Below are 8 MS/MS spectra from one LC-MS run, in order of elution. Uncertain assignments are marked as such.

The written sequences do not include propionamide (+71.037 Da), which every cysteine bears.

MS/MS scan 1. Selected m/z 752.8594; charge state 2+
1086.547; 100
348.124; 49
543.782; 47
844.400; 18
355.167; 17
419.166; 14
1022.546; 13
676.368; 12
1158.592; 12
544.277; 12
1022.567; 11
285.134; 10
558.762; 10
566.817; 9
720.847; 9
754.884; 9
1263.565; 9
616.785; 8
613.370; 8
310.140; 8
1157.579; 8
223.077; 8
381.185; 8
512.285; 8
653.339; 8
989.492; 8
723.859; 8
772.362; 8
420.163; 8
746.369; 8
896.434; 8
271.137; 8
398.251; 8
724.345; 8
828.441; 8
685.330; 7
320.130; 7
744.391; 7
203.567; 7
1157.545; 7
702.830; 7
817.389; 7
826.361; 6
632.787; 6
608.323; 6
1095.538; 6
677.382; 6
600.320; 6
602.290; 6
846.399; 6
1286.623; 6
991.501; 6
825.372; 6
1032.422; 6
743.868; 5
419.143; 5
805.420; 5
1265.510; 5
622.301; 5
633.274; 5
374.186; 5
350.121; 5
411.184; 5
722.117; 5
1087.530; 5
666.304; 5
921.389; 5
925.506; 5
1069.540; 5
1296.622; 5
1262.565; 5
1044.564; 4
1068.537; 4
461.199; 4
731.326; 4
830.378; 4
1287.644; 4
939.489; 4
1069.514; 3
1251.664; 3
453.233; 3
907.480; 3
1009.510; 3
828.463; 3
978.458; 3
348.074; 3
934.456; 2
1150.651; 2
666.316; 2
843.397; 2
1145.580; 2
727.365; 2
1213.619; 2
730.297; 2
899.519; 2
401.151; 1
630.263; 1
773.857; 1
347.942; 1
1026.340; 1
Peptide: M(+15.99)AEAPPSEAM(+15.99)TLPK
Match confidence: 0.90
Modifications: oxidation on M1 and oxidation on M10
Precursor mass error: +6.2 ppm
Share of listed intensity explained: 39%
Fragment annotation: 320.130 (a3); 348.124 (b3); 401.151 (b4-H2O); 411.184 (int. PPSE); 419.166 (b4); 543.782 (y10²⁺); 676.368 (y6); 805.420 (y7); 828.441 (y8-CH4SO); 989.492 (y9); 1022.546 (y10-CH4SO); 1068.537 (y10-H2O); 1069.514 (y10-NH3); 1069.540 (y10-H2O+i); 1086.547 (y10); 1157.579 (y11); 1158.592 (y11+i); 1286.623 (y12)

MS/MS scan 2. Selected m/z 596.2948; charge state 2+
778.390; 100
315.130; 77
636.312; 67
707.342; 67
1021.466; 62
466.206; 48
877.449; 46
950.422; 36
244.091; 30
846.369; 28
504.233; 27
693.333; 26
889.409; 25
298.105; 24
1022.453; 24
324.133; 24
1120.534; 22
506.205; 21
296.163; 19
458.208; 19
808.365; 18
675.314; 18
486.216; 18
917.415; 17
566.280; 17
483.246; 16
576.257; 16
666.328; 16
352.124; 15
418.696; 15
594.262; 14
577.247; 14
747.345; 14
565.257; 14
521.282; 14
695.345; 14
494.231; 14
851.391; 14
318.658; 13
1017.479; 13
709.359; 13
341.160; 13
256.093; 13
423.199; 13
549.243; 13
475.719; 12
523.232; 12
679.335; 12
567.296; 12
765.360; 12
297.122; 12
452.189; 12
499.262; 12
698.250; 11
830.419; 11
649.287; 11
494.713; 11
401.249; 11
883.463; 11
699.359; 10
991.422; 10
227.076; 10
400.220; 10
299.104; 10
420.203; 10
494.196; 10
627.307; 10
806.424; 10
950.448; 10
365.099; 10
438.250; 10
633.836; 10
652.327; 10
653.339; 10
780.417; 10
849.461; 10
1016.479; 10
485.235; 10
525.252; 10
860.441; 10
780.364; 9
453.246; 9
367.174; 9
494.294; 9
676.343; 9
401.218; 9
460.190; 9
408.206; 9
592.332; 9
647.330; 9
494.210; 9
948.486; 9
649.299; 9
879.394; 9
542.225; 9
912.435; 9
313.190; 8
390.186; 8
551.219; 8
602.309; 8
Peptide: NEAGIVSCTAR
Match confidence: 0.90
Modifications: only the fixed ones
Precursor mass error: +3.1 ppm
Share of listed intensity explained: 20%
Fragment annotation: 244.091 (b2); 297.122 (b3-H2O); 298.105 (b3-NH3); 315.130 (b3); 485.235 (b5); 504.233 (y4-NH3); 566.280 (b6-H2O); 707.342 (y6); 860.441 (y8-NH3); 877.449 (y8); 948.486 (y9); 1017.479 (b10)

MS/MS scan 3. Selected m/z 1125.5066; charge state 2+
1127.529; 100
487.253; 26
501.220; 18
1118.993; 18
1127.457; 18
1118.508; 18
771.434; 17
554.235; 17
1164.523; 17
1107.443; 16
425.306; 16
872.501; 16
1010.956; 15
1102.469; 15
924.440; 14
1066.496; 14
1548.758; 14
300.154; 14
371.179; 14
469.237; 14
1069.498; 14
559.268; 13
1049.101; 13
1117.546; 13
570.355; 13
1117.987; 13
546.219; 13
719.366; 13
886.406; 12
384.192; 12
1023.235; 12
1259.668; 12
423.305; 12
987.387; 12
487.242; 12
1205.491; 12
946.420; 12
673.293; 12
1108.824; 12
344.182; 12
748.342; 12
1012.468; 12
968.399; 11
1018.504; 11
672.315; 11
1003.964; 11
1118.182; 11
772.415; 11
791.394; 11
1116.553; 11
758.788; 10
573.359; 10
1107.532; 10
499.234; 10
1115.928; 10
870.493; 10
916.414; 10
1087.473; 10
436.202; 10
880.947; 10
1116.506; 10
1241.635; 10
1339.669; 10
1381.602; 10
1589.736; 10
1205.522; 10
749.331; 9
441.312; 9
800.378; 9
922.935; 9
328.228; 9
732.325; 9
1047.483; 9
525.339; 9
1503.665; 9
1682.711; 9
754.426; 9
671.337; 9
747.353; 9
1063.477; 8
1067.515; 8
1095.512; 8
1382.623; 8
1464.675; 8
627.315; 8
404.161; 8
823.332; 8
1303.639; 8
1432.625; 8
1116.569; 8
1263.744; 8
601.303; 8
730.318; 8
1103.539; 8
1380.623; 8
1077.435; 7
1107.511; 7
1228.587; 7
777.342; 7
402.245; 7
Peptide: TQCPVFAEVGCSPCGAPDQK
Match confidence: 0.90
Modifications: only the fixed ones
Precursor mass error: +3.2 ppm
Share of listed intensity explained: 12%
Fragment annotation: 404.161 (b3); 469.237 (y4-H2O); 487.253 (y4); 501.220 (b4); 730.318 (b6-NH3); 747.353 (b6); 800.378 (b7-H2O); 886.406 (y8); 1010.956 (y18²⁺); 1116.506 (parent-H2O²⁺); 1432.625 (y13); 1503.665 (y14)
Likely co-fragmented peptide: ILTLESNVDTTANSSCQINR [z=2] - 402.245 (y3); 441.312 (b4); 570.355 (b5); 771.434 (b7); 870.493 (b8); 1380.623 (y12)

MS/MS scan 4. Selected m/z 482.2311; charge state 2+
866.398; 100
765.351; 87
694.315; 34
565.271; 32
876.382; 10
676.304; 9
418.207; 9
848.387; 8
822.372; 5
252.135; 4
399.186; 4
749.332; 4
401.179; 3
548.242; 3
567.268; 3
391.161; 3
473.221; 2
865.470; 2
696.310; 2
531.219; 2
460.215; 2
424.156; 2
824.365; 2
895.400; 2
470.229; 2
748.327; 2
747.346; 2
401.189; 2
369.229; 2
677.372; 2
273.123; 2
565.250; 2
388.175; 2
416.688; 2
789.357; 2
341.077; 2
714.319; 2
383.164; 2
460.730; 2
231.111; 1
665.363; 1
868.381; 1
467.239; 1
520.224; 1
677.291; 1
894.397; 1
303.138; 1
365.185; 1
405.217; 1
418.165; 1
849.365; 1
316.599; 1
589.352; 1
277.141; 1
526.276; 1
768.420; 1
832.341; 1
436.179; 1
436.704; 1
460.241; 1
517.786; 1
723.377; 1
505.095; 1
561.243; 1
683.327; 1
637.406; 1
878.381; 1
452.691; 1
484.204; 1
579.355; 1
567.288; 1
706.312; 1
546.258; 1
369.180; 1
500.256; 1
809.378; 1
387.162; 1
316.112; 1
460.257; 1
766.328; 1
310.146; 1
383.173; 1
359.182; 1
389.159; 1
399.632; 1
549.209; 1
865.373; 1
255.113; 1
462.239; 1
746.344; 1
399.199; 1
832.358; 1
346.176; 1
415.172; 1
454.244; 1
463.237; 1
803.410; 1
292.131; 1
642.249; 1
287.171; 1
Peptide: no reliable match

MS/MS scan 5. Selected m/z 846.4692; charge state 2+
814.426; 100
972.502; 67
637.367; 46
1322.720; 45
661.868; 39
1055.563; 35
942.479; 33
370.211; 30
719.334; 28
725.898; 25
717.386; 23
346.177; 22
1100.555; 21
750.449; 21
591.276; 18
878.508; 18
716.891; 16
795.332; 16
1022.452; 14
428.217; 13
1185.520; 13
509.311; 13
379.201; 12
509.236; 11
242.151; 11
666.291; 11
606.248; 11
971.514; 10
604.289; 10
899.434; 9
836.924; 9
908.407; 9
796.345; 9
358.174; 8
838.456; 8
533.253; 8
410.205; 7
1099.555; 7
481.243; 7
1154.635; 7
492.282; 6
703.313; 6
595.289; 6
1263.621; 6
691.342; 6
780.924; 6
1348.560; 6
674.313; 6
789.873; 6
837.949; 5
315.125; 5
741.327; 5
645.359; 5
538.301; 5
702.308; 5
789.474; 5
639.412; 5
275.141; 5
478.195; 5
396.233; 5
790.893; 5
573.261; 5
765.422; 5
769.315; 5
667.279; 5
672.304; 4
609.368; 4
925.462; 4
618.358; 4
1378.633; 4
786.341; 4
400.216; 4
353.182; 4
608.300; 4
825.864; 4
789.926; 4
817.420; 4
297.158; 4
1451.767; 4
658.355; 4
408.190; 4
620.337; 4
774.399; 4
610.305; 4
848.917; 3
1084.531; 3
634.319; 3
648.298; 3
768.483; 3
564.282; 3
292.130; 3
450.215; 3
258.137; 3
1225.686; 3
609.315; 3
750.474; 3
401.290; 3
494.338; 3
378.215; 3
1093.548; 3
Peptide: LQQPAVLQPLASCPR
Match confidence: 0.99
Modifications: only the fixed ones
Precursor mass error: +2.9 ppm
Share of listed intensity explained: 49%
Fragment annotation: 242.151 (b2); 297.158 (int. QPA); 353.182 (b3-NH3); 370.211 (b3); 509.311 (int. PAVLQ); 533.253 (y4); 538.301 (b5); 604.289 (y5); 620.337 (b6-NH3); 637.367 (b6); 661.868 (y12²⁺); 716.891 (y13-H2O²⁺); 717.386 (y13-NH3²⁺); 725.898 (y13²⁺); 750.449 (b7); 780.924 (y14-H2O²⁺); 789.926 (y14²⁺); 814.426 (y7); 837.949 (parent-NH3²⁺); 838.456 (parent-NH3²⁺+i); 878.508 (b8); 925.462 (y8-NH3); 942.479 (y8); 1055.563 (y9); 1154.635 (y10); 1225.686 (y11); 1322.720 (y12)

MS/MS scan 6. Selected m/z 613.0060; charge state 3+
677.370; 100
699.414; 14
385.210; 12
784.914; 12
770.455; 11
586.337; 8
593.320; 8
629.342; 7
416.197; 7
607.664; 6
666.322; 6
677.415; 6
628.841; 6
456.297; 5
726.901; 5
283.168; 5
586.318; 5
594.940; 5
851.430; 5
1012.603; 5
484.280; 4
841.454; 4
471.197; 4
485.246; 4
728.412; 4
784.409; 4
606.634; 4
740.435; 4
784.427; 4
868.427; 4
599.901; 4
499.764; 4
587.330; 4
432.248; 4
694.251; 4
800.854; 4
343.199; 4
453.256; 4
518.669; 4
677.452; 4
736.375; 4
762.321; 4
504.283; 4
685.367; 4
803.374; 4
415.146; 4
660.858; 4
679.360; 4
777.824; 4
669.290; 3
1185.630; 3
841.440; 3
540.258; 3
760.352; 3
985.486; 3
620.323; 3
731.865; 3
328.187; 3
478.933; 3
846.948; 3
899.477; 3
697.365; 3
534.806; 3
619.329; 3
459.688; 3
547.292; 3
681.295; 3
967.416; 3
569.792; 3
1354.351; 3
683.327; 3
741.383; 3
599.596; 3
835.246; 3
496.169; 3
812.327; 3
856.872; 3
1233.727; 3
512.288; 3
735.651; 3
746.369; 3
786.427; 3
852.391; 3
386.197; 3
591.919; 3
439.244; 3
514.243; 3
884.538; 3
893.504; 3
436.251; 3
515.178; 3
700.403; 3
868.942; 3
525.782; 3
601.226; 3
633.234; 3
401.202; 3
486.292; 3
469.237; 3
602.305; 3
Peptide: GVLDVPACQIAIRPEGK
Match confidence: 0.99
Modifications: only the fixed ones
Precursor mass error: +1.9 ppm
Share of listed intensity explained: 39%
Fragment annotation: 328.187 (int. VLD); 385.210 (b4); 416.197 (int. CQI); 484.280 (b5); 586.337 (y5); 593.320 (y10²⁺); 620.323 (y11-NH3²⁺); 628.841 (y11²⁺); 629.342 (y11²⁺+i); 677.370 (y12²⁺); 699.414 (y6); 726.901 (y13²⁺); 770.455 (y7); 784.409 (y14²⁺); 1185.630 (y10)

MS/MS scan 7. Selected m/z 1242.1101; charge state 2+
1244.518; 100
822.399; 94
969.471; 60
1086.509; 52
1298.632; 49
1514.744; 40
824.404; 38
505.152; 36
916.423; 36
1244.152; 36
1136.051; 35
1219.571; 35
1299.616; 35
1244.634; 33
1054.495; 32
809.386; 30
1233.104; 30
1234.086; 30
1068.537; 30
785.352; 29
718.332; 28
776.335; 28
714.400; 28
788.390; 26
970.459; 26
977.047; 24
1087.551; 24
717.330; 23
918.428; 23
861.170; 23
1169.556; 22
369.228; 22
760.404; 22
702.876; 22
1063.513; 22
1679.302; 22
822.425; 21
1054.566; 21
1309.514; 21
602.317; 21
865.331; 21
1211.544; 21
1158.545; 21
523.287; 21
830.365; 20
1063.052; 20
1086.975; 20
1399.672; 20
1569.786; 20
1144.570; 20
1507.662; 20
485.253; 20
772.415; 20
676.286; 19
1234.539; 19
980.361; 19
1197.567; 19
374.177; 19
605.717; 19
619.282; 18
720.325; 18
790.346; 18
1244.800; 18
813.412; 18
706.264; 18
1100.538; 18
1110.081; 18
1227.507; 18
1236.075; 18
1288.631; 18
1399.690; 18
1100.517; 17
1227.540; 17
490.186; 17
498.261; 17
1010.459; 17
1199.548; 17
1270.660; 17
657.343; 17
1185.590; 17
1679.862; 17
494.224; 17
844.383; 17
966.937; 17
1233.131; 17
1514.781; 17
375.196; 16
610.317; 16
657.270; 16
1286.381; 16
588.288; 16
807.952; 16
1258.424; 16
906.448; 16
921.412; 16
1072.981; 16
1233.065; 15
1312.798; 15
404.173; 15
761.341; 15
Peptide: LTAGEACAQGLVTEVFPDSTFQK
Match confidence: 0.90
Modifications: only the fixed ones
Precursor mass error: +0.3 ppm
Share of listed intensity explained: 20%
Fragment annotation: 523.287 (y4); 610.317 (y5); 717.330 (b7); 822.399 (y7); 916.423 (b9); 969.471 (y8); 1068.537 (y9); 1086.509 (b11); 1185.590 (b12); 1197.567 (y10); 1233.104 (parent-H2O²⁺); 1298.632 (y11); 1514.744 (b15)

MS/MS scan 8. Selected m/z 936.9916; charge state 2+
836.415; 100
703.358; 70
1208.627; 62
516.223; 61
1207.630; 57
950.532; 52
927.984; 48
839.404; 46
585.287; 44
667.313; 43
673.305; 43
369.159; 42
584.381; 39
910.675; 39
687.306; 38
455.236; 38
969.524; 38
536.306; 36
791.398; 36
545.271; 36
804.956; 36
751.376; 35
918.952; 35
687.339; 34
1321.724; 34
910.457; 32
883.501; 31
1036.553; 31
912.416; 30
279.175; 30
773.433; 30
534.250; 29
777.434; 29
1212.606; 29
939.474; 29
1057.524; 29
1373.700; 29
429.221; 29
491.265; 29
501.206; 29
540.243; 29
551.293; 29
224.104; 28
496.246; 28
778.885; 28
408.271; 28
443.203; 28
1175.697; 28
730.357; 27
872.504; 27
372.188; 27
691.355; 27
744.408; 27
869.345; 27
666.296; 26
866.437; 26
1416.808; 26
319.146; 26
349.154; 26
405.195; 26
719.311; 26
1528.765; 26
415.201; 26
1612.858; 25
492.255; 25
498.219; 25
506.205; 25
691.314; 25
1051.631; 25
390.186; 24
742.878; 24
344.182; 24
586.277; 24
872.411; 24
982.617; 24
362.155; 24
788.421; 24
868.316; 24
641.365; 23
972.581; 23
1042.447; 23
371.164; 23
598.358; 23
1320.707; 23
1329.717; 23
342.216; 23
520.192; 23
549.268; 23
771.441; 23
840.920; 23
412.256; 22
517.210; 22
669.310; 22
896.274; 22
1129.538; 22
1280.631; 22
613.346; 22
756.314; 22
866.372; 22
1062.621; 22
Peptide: unknown

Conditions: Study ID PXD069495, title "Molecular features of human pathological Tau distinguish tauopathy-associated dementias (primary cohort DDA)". The sample comes from Homo sapiens. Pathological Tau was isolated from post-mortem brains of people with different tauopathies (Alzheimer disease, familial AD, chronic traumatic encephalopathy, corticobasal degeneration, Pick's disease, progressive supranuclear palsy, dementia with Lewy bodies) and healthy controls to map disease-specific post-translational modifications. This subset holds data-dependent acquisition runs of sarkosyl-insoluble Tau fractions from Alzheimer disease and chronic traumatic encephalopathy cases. Sample conditions: material: cerebral cortex; clinical group: chronic traumatic encephalopathy; extract: sarkosyl-insoluble fraction. Digestion of the proteins employed trypsin. Mass spectrometer: timsTOF Pro.